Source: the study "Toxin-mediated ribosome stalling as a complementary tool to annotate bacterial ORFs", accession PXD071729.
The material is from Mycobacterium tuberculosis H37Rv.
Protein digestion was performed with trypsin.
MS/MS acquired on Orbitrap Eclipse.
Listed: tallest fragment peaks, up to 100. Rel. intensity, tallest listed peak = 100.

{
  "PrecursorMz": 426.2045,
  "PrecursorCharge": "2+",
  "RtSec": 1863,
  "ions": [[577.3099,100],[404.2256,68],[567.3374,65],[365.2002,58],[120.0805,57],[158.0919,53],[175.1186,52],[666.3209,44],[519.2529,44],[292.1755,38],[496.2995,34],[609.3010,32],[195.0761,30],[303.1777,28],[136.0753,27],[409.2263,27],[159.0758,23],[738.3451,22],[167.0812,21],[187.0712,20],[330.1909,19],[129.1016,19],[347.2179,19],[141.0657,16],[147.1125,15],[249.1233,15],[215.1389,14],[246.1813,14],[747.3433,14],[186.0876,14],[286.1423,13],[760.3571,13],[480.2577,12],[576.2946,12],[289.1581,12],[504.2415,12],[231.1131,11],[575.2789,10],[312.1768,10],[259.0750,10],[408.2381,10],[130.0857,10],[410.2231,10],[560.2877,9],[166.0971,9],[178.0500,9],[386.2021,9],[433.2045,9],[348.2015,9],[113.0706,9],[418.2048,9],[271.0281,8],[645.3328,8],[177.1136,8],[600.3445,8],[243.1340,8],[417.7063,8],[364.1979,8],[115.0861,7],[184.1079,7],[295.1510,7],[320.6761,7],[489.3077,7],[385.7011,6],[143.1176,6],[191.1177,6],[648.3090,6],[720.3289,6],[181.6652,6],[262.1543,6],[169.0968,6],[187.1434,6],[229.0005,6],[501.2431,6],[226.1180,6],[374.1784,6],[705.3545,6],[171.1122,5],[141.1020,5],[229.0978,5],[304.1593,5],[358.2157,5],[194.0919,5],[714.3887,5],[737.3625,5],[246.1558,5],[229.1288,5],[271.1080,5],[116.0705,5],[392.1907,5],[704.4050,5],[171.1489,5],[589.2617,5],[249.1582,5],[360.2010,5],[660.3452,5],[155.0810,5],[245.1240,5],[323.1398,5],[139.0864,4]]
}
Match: NAFDTGAR 99%
Modifications: none; Bonds covered: 7 of 7; Protein's organism: Mycobacterium tuberculosis; Precursor neutral mass: 850.394 Da
Ions assigned: 120.0805 = immonium F; 158.0919 = a2; 175.1186 = y1; 186.0876 = b2; 229.1288 = y2-NH3; 246.1558 = y2; 303.1777 = y3; 404.2256 = y4; 501.2431 = y5-H2O; 519.2529 = y5; 648.3090 = y6-H2O; 666.3209 = y6; 720.3289 = y7-NH3; 737.3625 = y7